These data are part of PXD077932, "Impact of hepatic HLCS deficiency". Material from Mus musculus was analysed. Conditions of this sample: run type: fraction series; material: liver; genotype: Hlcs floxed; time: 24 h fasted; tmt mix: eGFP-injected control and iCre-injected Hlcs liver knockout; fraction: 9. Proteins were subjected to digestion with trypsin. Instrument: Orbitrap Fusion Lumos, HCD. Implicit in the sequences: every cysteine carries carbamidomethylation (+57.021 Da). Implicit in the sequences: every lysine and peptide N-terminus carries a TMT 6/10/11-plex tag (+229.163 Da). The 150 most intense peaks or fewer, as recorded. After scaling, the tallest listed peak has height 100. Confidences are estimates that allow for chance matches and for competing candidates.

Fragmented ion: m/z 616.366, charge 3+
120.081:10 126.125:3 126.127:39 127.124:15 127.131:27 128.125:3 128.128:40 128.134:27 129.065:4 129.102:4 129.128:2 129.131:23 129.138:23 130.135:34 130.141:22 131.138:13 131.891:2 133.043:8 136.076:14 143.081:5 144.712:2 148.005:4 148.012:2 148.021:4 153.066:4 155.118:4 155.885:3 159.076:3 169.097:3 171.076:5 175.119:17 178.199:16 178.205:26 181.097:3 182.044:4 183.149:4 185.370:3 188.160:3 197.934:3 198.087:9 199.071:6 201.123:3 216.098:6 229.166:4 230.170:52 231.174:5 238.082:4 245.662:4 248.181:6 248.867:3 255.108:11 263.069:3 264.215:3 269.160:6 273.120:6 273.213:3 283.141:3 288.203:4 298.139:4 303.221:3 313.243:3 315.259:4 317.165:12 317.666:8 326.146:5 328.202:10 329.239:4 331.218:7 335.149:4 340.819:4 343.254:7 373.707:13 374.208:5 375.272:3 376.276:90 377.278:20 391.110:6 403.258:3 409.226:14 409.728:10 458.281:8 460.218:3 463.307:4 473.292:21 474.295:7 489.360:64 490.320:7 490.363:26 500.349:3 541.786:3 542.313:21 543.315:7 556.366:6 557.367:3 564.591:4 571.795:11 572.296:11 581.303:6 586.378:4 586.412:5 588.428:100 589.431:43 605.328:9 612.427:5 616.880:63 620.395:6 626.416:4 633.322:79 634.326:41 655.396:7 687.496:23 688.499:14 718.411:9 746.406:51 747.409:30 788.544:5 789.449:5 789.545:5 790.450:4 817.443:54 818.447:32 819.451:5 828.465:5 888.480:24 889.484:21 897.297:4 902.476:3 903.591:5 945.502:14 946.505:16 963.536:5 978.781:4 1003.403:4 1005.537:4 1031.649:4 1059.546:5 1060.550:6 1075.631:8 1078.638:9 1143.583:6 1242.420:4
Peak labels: y1 = 376.276; y2 = 489.360; y3 = 588.428; y4 = 687.496; y5 = 788.544; b1 = 331.218; b3 = 473.292; b4 = 633.322; b5 = 746.406; b6 = 817.443; b7 = 888.480; b8 = 945.502; b9 = 1059.546; a1 = 303.221; a4 = 605.328; a5 = 718.411; a6 = 789.449; int. AG = 129.065; int. AA = 143.081; int. NT-H2O = 198.087; int. TV = 201.123; int. NT = 216.098; int. GNT-H2O = 255.108; int. GNT = 273.120; imm(C(cam)) = 133.043; tag ion = 230.170; tag reporter = 126.125; tag reporter = 126.127; tag reporter = 127.124; tag reporter = 127.131; tag reporter = 128.125; tag reporter = 128.128; tag reporter = 128.134; tag reporter = 129.128; tag reporter = 129.131; tag reporter = 129.138; tag reporter = 130.135; tag reporter = 130.141; tag reporter = 131.138; tag ion isotope = 231.174; y1 isotope = 377.278; b3 isotope = 474.295; y2 isotope = 490.363; y3 isotope = 589.431; b4 isotope = 634.326; y4 isotope = 688.499; b5 isotope = 747.409; y5 isotope = 789.545; a6 isotope = 790.450; b6 isotope = 818.447; b6 2nd isotope = 819.451; b7 isotope = 889.484; b8 isotope = 946.505; b9 isotope = 1060.550
Candidates, best first:
1) TAACLAAGNTVVIK (almost certain)
Modified residues: only the fixed ones
Monoisotopic mass: 1846.0752 Da
Backbone bonds with an ion: 12 of 13
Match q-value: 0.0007
Protein: Cytosolic 10-formyltetrahydrofolate dehydrogenase (Aldh1l1, Q8R0Y6)
Residues: 584-597
Precursor neutral mass: 1846.076 Da
Residues the ladder does not order: none